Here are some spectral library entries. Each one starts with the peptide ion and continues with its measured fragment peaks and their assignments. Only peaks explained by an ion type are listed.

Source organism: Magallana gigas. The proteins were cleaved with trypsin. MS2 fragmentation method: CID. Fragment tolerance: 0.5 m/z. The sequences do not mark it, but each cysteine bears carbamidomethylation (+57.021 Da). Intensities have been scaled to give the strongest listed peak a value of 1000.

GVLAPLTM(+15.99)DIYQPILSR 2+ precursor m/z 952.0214
375.3   42 "y_3"; 585.4   409 "y_5"; 586.4   127 "y_5 13C"; 713.4   141 "y_6"; 714.5   46 "y_6 13C"
782.1   1000 "y_13(2+)"; 817.6   415 "y_14(2+)"; 876.5   138 "y_7"; 877.5   53 "y_7 13C"; 943.1   67 "p-H2O(2+)"
1027.5   66 "b_10"; 1104.6   43 "y_9"; 1190.5   81 "b_11"; 1191.7   36 "b_11 13C"; 1251.7   38 "y_10"
1252.7   35 "y_10 13C"; 1318.7   234 "b_12"; 1319.7   136 "b_12 13C"; 1352.7   70 "y_11"; 1353.7   35 "y_11 13C"
1528.8   48 "b_14"; 1562.8   195 "y_13"; 1563.8   183 "y_13 13C"; 1641.9   35 "b_15"
Assignment confidence: 0.99

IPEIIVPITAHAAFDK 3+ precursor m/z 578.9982
453.3   33 "b_4"; 535.7   174 "y_10(2+) or y_15-H2O(3+)"; 541.5   1000 "y_15(3+)"; 551.3   65 "y_5"; 566.3   189 "b_5"
642.1   98 "y_12(2+)"; 665.5   43 "b_6"; 688.5   39 "y_6"; 698.8   116 "y_13(2+)"; 737.5   51 "b_14(2+)"
754.2   105 "y_14-H2O(2+)"; 759.3   92 "y_7"; 763.1   115 "y_14(2+)"; 811.6   108 "y_15(2+)"; 860.5   37 "y_8"
1070.6   59 "y_10"
Assignment confidence: 0.99